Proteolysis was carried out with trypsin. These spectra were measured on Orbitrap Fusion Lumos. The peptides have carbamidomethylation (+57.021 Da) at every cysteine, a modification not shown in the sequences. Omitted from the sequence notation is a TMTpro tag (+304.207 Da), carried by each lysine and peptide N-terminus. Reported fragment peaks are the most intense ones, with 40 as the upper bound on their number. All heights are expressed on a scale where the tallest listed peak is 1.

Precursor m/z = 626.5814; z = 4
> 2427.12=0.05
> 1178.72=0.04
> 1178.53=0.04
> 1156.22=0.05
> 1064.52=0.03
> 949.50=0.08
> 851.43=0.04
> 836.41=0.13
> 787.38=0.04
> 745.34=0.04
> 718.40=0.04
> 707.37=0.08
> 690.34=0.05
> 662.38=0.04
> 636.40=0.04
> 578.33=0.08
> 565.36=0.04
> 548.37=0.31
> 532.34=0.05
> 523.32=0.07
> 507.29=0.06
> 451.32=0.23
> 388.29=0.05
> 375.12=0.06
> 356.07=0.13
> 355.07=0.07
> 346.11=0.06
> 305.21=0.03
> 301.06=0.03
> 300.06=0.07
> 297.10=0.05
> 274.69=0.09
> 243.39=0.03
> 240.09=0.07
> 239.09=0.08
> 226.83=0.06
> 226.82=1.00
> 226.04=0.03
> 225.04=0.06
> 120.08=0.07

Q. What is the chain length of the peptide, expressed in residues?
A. 17 amino acid residues.

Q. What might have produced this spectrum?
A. MAAEEIDM(ox)TLPAFSQPK
Probability: 0.99

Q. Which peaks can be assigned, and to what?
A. 451.32 (y1 +K), 548.37 (y2 +P), 274.69 (y2 2+), 507.29 (b2 +MA), 578.33 (b3 +A), 707.37 (b4 +E), 836.41 (b5 +E), 949.50 (b6 +I), 1064.52 (b7 +D), 120.08 (Imm-F), 305.21 (cleaved tag)

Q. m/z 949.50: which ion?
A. Ion b6 is the peak at m/z 949.50: the first 6 residues (MAAEEI), charge 1+.

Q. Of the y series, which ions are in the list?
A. y1 and y2.

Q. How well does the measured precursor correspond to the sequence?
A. By calculation the m/z is 626.5822, which means an error of -1.2 ppm.

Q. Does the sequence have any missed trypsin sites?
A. None.